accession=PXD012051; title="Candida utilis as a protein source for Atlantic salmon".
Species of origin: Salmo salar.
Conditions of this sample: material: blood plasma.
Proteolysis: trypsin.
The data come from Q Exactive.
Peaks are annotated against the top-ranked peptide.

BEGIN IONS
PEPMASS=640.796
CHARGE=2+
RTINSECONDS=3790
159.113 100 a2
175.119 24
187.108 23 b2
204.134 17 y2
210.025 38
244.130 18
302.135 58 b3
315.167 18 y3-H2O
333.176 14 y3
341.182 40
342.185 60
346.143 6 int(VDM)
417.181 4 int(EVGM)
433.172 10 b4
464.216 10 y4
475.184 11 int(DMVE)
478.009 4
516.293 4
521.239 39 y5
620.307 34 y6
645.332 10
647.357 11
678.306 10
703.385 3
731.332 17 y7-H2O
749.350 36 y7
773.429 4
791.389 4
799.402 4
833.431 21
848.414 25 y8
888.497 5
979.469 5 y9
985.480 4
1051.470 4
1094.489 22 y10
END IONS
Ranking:
  SVDMVEVGMEGK: 0.99
PTMs: none
Calculated mass: 1279.5788 Da
Explained intensity: 63%
Bonds covered: 9 of 11
Measured neutral mass: 1279.577 Da
Specificity: one end was not made by the enzyme